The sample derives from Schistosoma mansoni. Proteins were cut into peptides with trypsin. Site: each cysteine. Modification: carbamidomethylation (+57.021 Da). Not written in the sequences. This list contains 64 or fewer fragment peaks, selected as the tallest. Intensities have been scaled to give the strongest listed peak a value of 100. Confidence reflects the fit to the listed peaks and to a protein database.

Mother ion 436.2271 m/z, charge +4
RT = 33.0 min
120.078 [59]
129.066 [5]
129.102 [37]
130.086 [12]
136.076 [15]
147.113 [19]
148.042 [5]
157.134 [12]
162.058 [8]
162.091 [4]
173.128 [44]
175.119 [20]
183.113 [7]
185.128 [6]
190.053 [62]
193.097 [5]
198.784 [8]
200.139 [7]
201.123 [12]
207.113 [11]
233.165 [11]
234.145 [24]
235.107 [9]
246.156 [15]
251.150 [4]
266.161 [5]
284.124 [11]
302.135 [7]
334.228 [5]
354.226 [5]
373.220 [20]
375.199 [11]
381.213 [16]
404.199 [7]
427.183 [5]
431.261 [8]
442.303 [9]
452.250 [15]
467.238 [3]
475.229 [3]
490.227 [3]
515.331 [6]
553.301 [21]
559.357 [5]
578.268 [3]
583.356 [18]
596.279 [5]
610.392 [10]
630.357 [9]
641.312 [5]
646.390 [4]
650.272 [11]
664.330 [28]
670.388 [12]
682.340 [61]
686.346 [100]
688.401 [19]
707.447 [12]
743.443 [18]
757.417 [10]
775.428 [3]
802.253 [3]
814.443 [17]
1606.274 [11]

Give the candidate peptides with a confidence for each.
IFSIESNHKPVDEAR [secure, 98%]

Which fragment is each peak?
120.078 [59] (none)
129.066 [5] (none)
129.102 [37] (none)
130.086 [12] (none)
136.076 [15] (none)
147.113 [19] (none)
148.042 [5] (none)
157.134 [12] (none)
162.058 [8] (none)
162.091 [4] (none)
173.128 [44] (none)
175.119 [20] (y1)
183.113 [7] (none)
185.128 [6] (none)
190.053 [62] (none)
193.097 [5] (none)
198.784 [8] (none)
200.139 [7] (none)
201.123 [12] (none)
207.113 [11] (none)
233.165 [11] (a2)
234.145 [24] (none)
235.107 [9] (none)
246.156 [15] (y2)
251.150 [4] (none)
266.161 [5] (none)
284.124 [11] (none)
302.135 [7] (none)
334.228 [5] (none)
354.226 [5] (none)
373.220 [20] (none)
375.199 [11] (y3)
381.213 [16] (none)
404.199 [7] (none)
427.183 [5] (none)
431.261 [8] (none)
442.303 [9] (none)
452.250 [15] (none)
467.238 [3] (int SNHK)
475.229 [3] (none)
490.227 [3] (y4)
515.331 [6] (none)
553.301 [21] (none)
559.357 [5] (none)
578.268 [3] (none)
583.356 [18] (none)
596.279 [5] (none)
610.392 [10] (none)
630.357 [9] (none)
641.312 [5] (y11++)
646.390 [4] (none)
650.272 [11] (none)
664.330 [28] (none)
670.388 [12] (none)
682.340 [61] (none)
686.346 [100] (y6)
688.401 [19] (none)
707.447 [12] (none)
743.443 [18] (none)
757.417 [10] (none)
775.428 [3] (none)
802.253 [3] (none)
814.443 [17] (y7)
1606.274 [11] (none)

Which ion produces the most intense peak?
The ion at m/z 686.346 is y6, corresponding to the last 6 residues (PVDEAR), charge 1+.